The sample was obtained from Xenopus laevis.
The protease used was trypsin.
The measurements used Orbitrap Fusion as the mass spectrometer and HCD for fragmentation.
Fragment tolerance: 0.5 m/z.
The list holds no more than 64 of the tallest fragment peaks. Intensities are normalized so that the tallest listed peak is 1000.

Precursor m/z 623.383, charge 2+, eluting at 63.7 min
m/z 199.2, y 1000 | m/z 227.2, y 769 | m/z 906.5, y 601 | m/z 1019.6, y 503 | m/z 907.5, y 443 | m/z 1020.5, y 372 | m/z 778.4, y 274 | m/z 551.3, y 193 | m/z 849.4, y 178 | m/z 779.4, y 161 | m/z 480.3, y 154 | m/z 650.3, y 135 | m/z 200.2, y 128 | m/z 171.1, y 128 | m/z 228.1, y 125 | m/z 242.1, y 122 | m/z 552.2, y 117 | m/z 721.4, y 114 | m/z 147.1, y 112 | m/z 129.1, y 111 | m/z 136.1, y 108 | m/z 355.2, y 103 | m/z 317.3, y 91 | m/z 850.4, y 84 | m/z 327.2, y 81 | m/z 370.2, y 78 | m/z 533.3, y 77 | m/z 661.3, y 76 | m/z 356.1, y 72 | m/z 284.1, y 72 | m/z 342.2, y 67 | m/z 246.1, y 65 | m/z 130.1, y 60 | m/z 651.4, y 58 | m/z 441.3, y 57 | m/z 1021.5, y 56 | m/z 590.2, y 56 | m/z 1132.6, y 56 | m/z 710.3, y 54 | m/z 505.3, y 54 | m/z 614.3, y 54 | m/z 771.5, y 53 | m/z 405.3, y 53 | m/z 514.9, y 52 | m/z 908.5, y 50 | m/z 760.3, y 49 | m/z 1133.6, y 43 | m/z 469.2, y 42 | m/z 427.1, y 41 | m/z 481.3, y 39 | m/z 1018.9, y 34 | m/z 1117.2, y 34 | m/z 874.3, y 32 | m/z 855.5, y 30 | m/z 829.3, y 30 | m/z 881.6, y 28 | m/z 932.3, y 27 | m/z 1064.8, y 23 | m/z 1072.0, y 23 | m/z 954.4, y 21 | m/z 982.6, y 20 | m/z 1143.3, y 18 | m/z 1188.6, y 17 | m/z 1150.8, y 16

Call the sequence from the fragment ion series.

The precursor m/z of 623.383 at charge 2+ translates to a neutral mass of 1244.751 Da.

Take water plus a proton (19.018) as the start and read the y series from the C-terminus:
y1 147.1: +128.1 = K/Q
y2 246.1: +99.0 = V
y3 317.3: +71.2 = A
y4 480.3: +163.0 = Y
y5 551.3: +71.0 = A
y6 650.3: +99.0 = V
y7 721.4: +71.1 = A
y8 778.4: +57.0 = G
y9 849.4: +71.0 = A
y10 906.5: +57.1 = G
y11 1019.6: +113.1 = L/I
y12 1132.6: +113.0 = L/I
Difference between MH+ and the last y ion: 113.2 = L/I

With a calculated mass of 1244.749 Da, LLLGAGAVAYAVK is the matched peptide. The ladders do not distinguish L from I or K from Q.

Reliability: 99%
Fragment annotation: 129.1 -> y1-H2O+, 136.1 -> imm(Y), 147.1 -> y1+, 199.2 -> a2+, 227.2 -> b2+, 246.1 -> y2+, 317.3 -> y3+, 480.3 -> y4+, 481.3 -> y4+ iso1, 533.3 -> y5-H2O+, 551.3 -> y5+, 614.3 -> precursor-H2O++, 650.3 -> y6+, 651.4 -> y6+ iso1, 721.4 -> y7+, 778.4 -> y8+, 779.4 -> y8+ iso1, 849.4 -> y9+, 850.4 -> y9+ iso1, 906.5 -> y10+, 907.5 -> y10+ iso1, 982.6 -> b11-H2O+, 1019.6 -> y11+, 1020.5 -> y11+ iso1, 1132.6 -> y12+, 1133.6 -> y12+ iso1